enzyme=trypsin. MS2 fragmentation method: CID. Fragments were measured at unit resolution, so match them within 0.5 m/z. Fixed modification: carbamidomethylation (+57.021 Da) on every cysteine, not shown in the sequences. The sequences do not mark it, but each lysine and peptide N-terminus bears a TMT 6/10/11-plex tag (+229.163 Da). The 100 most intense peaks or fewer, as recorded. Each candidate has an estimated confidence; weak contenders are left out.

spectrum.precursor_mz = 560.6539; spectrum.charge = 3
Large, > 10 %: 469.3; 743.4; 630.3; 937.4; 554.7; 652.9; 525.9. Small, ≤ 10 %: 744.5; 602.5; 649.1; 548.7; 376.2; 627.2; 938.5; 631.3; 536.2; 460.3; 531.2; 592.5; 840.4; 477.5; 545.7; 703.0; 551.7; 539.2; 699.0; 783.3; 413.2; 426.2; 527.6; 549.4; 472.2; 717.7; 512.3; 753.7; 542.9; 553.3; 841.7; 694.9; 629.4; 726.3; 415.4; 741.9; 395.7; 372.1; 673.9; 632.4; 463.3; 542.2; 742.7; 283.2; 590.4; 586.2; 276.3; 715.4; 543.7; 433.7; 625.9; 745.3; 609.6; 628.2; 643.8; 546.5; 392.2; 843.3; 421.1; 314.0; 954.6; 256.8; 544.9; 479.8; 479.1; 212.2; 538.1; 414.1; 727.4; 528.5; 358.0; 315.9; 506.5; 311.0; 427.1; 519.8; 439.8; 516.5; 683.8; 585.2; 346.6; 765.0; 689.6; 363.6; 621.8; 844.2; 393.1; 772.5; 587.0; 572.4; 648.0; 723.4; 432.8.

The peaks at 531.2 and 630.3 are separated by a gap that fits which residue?
Spacing 99.1 -> valine (V), residue mass 99.1.

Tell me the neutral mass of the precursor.
(m/z − 1.00728) × 3 = 1678.940 Da.

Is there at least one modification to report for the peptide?
None.

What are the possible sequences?
GLMVLPGGVDVHTR
Confidence: 99%

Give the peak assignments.
y3 413.2; y3 13C 414.1; y9-18(2+) 460.3; y9(2+) 469.3; y10(2+) 525.9; b3 531.2; precursor-18(3+) 554.7; y5 627.2; y5 13C 628.2; b4 630.3; b4 13C 631.3; b12(2+) 703.0; b5 743.4; b5 13C 744.5; y7 783.3; y9 937.4; y9 13C 938.5

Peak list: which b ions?
b3, b4, b5 and b12.

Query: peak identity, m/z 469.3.
The ion at m/z 469.3 is y9(2+), corresponding to the last 9 residues (PGGVDVHTR), charge 2+.

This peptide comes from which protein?
Dihydropyrimidinase-related protein 4 (DPYSL4, O14531, Homo sapiens), residues 62 to 75; number of other genes with the same peptide: 1.

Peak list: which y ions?
y3, y5, y7, y9 and y10.